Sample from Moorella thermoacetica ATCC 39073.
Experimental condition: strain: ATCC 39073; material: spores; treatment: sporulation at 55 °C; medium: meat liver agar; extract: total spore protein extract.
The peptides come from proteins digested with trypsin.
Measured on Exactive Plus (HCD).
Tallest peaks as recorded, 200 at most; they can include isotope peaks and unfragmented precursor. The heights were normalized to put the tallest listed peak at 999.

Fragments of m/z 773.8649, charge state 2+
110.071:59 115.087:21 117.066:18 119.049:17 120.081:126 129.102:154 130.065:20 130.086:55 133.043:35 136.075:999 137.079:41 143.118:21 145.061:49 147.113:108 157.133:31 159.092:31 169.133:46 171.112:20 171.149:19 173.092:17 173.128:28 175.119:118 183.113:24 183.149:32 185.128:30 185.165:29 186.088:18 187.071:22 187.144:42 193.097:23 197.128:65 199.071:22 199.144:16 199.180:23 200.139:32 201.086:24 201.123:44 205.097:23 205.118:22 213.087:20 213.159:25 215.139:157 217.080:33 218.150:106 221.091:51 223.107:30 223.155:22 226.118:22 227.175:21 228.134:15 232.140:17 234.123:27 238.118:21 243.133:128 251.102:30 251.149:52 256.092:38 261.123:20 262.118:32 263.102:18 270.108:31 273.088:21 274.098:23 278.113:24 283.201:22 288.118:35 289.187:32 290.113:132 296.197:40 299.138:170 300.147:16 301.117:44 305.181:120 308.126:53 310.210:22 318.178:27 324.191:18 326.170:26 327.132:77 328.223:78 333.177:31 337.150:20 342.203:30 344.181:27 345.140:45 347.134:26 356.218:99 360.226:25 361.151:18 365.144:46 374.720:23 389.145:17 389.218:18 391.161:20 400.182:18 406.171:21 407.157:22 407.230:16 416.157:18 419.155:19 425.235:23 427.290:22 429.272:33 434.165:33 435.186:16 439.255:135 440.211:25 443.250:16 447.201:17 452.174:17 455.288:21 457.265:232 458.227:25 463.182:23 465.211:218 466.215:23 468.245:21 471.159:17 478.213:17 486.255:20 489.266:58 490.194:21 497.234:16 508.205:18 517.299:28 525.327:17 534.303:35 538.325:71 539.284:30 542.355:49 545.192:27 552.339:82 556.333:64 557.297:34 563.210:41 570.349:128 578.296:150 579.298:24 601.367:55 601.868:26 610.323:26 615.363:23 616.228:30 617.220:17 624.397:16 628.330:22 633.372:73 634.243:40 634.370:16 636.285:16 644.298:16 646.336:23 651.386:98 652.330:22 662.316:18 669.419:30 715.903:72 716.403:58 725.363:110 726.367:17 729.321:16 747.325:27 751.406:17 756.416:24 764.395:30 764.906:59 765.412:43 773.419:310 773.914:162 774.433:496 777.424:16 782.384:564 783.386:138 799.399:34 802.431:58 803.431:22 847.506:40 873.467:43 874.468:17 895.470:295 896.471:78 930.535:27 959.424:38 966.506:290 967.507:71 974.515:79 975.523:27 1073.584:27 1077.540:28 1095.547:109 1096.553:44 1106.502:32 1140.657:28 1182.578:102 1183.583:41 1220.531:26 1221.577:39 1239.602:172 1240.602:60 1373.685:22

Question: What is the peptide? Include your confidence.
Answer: GSYGSEALGFLC[+57.0215]SAK
Certainty: 0.99
Close rivals: none

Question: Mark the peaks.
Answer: 136.075: Y immonium, 782.384: y7, 895.470: y8, 966.506: y9, 465.211: y4, 1239.602: y12, 129.102: y1-H2O, 578.296: y5, 783.386: y7 iso1, 290.113: b3-H2O, 120.081: F immonium, 305.181: y3, 725.363: y6, 1095.547: y10, 147.113: y1, 218.150: y2, 1182.578: y11, 896.471: y8 iso1, 967.507: y9 iso1, 1240.602: y12 iso1, 130.086: y1-NH3, 308.126: b3, 221.091: YG internal, 145.061: b2, 365.144: b4, 345.140: GSEA internal, 201.123: y2-NH3, 1096.553: y10 iso1, 1183.583: y11 iso1, 563.210: b6-H2O, 137.079: Y immonium iso1, 634.243: b7-H2O, 133.043: C(cam) immonium, 288.118: SEA internal, 217.080: SE internal, 434.165: b5-H2O, 200.139: y2-H2O, 157.133: AL-CO internal, 270.108: SEA-H2O internal, 223.107: SY-CO internal, 185.128: AL internal, 251.102: SY internal, 1077.540: y10-H2O, 318.178: LGF internal, 747.325: b8-H2O, 347.134: b4-H2O, 201.086: EA internal, 579.298: y5 iso1, 193.097: YG-CO internal, 205.097: GF internal, 466.215: y4 iso1, 199.071: SE-H2O internal, 143.118: LG-CO internal, 171.112: LG internal, 337.150: a4, 361.151: LC[+57.0215]S internal, 117.066: a2, 389.218: ALGF internal, 726.367: y6 iso1, 452.174: b5, 478.213: GFLC[+57.0215] internal, 173.092: EA-CO internal, 447.201: y4-H2O
Probably co-isolated: YYNFC[+57.0215]FYGVDAK, charge 2, m/z 773.84; its peaks: 327.132: b2, 333.177: y3, 489.266: y5, 652.330: y6, 799.399: y7, 959.424: y8, 1106.502: y9, 1220.531: y10